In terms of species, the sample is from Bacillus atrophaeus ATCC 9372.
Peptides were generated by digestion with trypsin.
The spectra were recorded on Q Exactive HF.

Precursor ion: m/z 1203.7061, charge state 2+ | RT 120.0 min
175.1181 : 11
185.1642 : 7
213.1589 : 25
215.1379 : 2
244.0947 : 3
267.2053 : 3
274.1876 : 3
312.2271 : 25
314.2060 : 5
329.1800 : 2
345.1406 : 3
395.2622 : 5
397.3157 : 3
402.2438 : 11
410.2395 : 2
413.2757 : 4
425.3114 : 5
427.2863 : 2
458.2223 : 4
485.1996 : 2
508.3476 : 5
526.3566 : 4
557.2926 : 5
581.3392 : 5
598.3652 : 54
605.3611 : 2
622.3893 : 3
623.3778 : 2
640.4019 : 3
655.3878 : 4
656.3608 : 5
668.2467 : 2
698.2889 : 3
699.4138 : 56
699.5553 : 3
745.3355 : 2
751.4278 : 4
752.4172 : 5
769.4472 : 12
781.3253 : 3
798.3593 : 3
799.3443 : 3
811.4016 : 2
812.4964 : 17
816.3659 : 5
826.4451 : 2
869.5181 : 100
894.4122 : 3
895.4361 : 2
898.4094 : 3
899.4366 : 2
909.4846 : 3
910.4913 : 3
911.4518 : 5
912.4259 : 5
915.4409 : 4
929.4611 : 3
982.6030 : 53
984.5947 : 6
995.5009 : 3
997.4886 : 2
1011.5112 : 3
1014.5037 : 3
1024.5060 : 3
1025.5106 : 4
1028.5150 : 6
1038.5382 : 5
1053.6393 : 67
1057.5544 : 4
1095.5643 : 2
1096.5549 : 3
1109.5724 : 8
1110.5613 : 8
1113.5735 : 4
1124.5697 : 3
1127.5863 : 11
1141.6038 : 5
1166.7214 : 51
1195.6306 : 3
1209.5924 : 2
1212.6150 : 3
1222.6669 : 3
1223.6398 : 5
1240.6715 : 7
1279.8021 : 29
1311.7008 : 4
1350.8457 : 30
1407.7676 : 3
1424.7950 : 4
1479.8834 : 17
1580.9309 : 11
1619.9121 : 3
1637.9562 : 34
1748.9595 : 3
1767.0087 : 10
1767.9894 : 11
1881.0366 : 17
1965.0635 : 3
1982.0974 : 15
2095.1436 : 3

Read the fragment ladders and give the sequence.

The precursor is at m/z 1203.7061, its charge is 2+, and its neutral mass is 2405.398 Da.

y series, read from the C-terminus, beginning at water plus a proton (19.018):
y1 175.1181: +156.1003 = R
y2 274.1876: +99.0695 = V
y ion 402.2438: +128.0562 = a gap (could be Q, or A + G, in either order)
y ion 598.3652: +196.1214 = a gap (could be P + V, in either order)
y ion 699.4138: +101.0486 = T
y ion 812.4964: +113.0826 = L/I
y ion 869.5181: +57.0217 = G
y ion 982.6030: +113.0849 = L/I
y ion 1053.6393: +71.0363 = A
y ion 1166.7214: +113.0821 = L/I
y ion 1279.8021: +113.0807 = L/I
y ion 1350.8457: +71.0436 = A
y ion 1479.8834: +129.0377 = E
y ion 1580.9309: +101.0475 = T
y ion 1637.9562: +57.0253 = G
y ion 1767.0087: +129.0525 = E
y ion 1881.0366: +114.0279 = N
y ion 1982.0974: +101.0608 = T
Taking the last y ion from MH+ leaves 424.31 = an unresolved gap

From the N-terminus, the b series, with one proton (1.007) as its origin:
b2 213.1589: +212.1516 = a gap (could be L/I + V, in either order)
b3 312.2271: +99.0682 = V
b4 425.3114: +113.0843 = L/I
b5 526.3566: +101.0452 = T
b6 640.4019: +114.0453 = N
b7 769.4472: +129.0453 = E
b ion 1127.5863: +358.1391 = an unresolved gap
b ion 1240.6715: +113.0852 = L/I
b ion 1424.7950: +184.1235 = a gap (could be A + L/I, in either order)

The steps fix (212.1516 Da)VLTNEGTEALLALGLT(196.1214 Da)(128.0562 Da)VR, where a mass stands for residues that they leave open. L stands for leucine or isoleucine, which have the same mass.

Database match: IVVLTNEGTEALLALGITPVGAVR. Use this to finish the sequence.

Gap 212.1516 -> IV (212.152)
Gap 196.1214 -> PV (196.121)
Gap 128.0562 -> GA (128.059)
Total: 2405.389 Da calculated, 2405.398 Da from the precursor.

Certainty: secure, 99%
Identified fragments: y9 at 869.5181, y11 at 1053.6393, y7 at 699.4138, y6 at 598.3652, y10 at 982.6030, y12 at 1166.7214, y17 at 1637.9562, y14 at 1350.8457, y13 at 1279.8021, b2 at 213.1589, b3 at 312.2271, y19 at 1881.0366, y15 at 1479.8834, y8 at 812.4964, y20 at 1982.0974, b7 at 769.4472, b11 at 1127.5863, y4 at 402.2438, y1 at 175.1181, y16 at 1580.9309, y18 at 1767.0087, b11-NH3 at 1110.5613, b11-H2O at 1109.5724, a2 at 185.1642, b12 at 1240.6715, b12-NH3 at 1223.6398, b10-H2O at 1038.5382, b7-NH3 at 752.4172, b5-H2O at 508.3476, b4 at 425.3114, int VLT at 314.2060, y6-NH3 at 581.3392, int VVLT at 413.2757, b5 at 526.3566, b14 at 1424.7950, int LTNE at 458.2223, b7-H2O at 751.4278, y2 at 274.1876, b6-H2O at 622.3893, y20-NH3 at 1965.0635, b14-NH3 at 1407.7676, b6 at 640.4019, b9-NH3 at 910.4913, a4 at 397.3157, b12-H2O at 1222.6669, int TNE at 345.1406, b6-NH3 at 623.3778, int LTN at 329.1800, int LT at 215.1379